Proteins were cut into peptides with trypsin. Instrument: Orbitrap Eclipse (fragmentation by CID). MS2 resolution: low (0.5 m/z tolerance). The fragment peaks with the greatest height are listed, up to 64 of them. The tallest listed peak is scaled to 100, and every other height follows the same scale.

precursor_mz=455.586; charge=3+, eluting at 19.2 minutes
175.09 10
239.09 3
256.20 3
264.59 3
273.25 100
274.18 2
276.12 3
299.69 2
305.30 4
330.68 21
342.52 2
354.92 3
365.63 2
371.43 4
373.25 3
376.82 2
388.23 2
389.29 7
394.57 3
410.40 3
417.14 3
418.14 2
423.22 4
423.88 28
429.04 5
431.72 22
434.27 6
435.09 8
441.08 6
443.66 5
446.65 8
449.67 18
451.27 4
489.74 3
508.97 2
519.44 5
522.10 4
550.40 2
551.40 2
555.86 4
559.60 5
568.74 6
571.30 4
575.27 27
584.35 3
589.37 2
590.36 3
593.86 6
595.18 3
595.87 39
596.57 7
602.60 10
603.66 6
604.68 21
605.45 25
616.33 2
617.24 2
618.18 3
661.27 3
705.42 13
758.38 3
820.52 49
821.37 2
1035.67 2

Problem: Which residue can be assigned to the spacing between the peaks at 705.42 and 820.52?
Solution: The gap equals 115.10 and corresponds to aspartate (D), which has a residue mass of 115.03.

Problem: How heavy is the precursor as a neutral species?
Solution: The m/z less the proton mass (1.00728), all multiplied by 3, is 1363.736 Da.

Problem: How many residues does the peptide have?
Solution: It contains 9 residues.

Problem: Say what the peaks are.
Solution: 175.09 [y1+], 273.25 [y4++], 330.68 [y5++], 388.23 [y6++], 423.88 [y7++], 519.44 [b2+], 590.36 [b3+], 705.42 [b4+], 820.52 [b5+], 595.87 [b8++], 449.67 [precursor-H2O+++], 821.37 [b5+ isotope]

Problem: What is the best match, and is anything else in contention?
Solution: {"[+304.2071]-TLADDVRDR": "confident, 99%"}

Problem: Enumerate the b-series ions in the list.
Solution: b2, b3, b4, b5 and b8.